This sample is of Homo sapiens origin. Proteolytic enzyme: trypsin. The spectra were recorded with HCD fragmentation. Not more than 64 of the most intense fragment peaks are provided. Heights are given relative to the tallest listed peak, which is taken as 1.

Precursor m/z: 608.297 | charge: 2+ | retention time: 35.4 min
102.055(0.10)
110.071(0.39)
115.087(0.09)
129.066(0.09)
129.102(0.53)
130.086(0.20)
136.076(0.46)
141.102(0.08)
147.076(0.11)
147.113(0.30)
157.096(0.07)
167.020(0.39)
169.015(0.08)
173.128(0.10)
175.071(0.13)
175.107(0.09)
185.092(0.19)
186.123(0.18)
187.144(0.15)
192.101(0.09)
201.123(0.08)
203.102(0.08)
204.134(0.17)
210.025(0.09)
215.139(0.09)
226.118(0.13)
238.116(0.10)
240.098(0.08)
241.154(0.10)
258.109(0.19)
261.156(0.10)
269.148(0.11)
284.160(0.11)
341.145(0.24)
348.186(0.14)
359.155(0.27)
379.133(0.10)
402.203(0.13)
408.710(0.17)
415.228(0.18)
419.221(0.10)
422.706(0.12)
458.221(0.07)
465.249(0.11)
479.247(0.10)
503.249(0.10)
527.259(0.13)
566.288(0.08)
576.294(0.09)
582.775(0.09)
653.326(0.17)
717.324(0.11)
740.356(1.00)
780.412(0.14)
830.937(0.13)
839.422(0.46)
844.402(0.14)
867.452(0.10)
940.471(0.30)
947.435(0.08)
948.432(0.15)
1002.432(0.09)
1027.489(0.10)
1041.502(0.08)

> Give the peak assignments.
147.113 = y1 +K, 348.186 = y3 +NS, 419.221 = y4 +A, 566.288 = y5 +F, 653.326 = y6 +S, 740.356 = y7 +S, 839.422 = y8 +V, 940.471 = y9 +T, 1041.502 = y10 +T, 175.071 = b2 +SS, 129.102 = y1-H2O, 130.086 = y1-NH3, 402.203 = y4-NH3, 258.109 = b3-H2O, 359.155 = b4-H2O, 458.221 = b5-H2O, 147.076 = a2

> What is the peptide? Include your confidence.
SSTTVSSFANSK (prob. 0.99)

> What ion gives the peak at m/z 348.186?
Assignment for m/z 348.186: y3, i.e. the last 3 residues (NSK), charge 1+.

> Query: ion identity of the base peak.
Peak at m/z 740.356, assigned y7: the last 7 residues (SSFANSK), charge 1+.

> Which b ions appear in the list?
b2.